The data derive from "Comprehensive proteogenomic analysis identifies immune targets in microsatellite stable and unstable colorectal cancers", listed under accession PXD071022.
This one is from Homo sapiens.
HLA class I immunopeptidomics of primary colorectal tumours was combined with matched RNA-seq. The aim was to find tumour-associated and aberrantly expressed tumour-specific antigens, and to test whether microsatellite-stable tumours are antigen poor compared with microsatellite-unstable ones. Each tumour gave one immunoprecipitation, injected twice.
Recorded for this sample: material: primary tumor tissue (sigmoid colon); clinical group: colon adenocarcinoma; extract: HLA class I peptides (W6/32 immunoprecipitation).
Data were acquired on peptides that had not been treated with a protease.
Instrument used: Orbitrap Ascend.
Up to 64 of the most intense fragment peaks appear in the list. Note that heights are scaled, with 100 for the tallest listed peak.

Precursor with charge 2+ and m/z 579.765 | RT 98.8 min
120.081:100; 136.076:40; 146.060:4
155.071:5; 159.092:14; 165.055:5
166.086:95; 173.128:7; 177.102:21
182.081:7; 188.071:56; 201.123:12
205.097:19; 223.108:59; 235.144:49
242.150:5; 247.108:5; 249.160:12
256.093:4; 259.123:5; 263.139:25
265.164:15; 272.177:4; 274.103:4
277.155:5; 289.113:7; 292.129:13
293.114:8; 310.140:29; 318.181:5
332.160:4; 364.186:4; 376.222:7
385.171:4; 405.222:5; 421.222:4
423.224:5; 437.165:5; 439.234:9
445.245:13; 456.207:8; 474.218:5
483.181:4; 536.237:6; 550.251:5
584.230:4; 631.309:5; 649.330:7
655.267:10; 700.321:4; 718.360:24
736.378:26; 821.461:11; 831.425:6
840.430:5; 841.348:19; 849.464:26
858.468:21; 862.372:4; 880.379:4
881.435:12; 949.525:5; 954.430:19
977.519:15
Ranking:
1) SEEHTAWLW (confidence 90%)
Molecular formula: C54H71N13O16; Monoisotopic mass: 1157.5142 Da; Explained intensity: 10%; Bonds covered: 5 of 8; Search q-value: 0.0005; Order not fixed by the main ion series: S1-H4
Interpreted peaks: W immonium 159.092, y1 205.097, y2 318.181, b4 483.181, b5 584.230, b6 655.267, b7 841.348, b8 954.430